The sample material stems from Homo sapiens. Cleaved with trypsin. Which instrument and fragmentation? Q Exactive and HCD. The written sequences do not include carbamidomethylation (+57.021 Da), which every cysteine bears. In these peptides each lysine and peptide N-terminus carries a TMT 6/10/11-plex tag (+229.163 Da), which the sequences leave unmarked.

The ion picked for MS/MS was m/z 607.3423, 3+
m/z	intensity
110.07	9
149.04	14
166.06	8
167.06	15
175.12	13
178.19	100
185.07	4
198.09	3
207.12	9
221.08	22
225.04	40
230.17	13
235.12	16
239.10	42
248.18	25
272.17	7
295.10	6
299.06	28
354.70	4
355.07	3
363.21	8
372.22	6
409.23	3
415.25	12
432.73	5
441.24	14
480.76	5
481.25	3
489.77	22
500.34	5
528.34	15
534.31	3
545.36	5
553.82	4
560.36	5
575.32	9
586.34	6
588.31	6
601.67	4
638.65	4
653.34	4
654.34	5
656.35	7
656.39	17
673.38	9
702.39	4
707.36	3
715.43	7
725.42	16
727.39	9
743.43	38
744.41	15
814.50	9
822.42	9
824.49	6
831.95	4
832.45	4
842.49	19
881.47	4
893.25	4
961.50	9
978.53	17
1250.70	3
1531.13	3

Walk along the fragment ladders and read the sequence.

Precursor: m/z 607.3423; charge: 3+; neutral mass: 1819.005 Da.

Take water plus a proton (19.018) as the start and read the y series from the C-terminus:
y1 175.12: +156.10 = R
y2 272.17: +97.05 = P
y? 586.34: +314.17 = a stretch that the mass alone does not identify
y? 673.38: +87.04 = S
y? 744.41: +71.03 = A
y? 881.47: +137.06 = H
y? 978.53: +97.06 = P
Mass difference, last y ion to MH+: 841.48 = a stretch that the mass alone does not identify

From the N-terminus, the b series, with one proton (1.007) as its origin:
b2 415.25: +414.24 = a gap that fits A + N, or G + Q, after taking off the terminal +229.16 (order open)
b3 528.34: +113.09 = L/I
b4 656.39: +128.05 = Q
b5 743.43: +87.04 = S
b6 842.49: +99.06 = V

So far the sequence reads <gap 414.24>LQSVPHAS<gap 314.17>PR, with masses in place of the unread parts. Any L could be I.

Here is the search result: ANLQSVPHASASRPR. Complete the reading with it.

- (tmt)-AN: calculated 414.243, observed 414.24
- ASR: calculated 314.170, observed 314.17
Peptide mass: 1819.002 Da (calculated).

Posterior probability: 99%
Matched peaks: y_1 (175.12) | y_2 (272.17) | y_5 (586.34) | y_6 (673.38) | y_7 (744.41) | y_8 (881.47) | y_8^2 (441.24) | y_9 (978.53) | y_9^2 (489.77) | b_2 (415.25) | b_3 (528.34) | b_4 (656.39) | b_5 (743.43) | b_6 (842.49) | y_6-17 (656.35) | y_7-17 (727.39) | y_8-17^2 (432.73) | y_9-17 (961.50) | y_9-18^2 (480.76) | y_9-17^2 (481.25) | b_5-18 (725.42) | b_6-18 (824.49) | a_3 (500.34) | a_5 (715.43) | a_6 (814.50) | p-17^3 (601.67) | imm. H (110.07) | tag ion (230.17)